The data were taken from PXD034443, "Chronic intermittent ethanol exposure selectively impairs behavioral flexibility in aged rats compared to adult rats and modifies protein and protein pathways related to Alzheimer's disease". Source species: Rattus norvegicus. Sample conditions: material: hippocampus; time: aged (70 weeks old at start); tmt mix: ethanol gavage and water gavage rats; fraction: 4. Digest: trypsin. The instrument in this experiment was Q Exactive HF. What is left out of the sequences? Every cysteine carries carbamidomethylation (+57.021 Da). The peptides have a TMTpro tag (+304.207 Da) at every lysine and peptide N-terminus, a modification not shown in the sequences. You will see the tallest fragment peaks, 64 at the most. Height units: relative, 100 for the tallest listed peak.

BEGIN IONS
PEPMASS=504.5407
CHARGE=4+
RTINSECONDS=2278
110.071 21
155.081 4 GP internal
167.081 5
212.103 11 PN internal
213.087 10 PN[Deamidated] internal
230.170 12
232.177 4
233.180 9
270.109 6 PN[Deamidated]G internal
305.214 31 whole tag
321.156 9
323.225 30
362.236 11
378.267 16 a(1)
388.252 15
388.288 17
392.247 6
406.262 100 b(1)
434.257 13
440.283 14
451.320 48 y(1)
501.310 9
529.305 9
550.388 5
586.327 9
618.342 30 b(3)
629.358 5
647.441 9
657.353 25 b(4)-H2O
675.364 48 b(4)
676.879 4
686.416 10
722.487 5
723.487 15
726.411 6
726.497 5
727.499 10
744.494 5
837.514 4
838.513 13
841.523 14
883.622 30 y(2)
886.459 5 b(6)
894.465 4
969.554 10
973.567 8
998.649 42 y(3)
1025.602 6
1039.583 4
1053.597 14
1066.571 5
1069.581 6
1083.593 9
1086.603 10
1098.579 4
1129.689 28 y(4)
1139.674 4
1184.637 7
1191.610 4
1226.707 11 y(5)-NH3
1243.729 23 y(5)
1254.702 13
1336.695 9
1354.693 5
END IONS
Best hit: TPN[Deamidated]GPNMDKK, 95%
Elemental formula: C69[13C]21H150N16[15N]6O26S; Theoretical neutral mass: 2014.1339 Da; Precursor error: -0.1 ppm; Intensity explained: 52%; Bond coverage: 8 of 9; Protein: Heat shock protein 105 kDa (Hsph1, Q66HA8); Residues: 816-825; Taxon: Rattus norvegicus; Neutral mass: 2014.134 Da; Residues the ladder does not order: P2-N3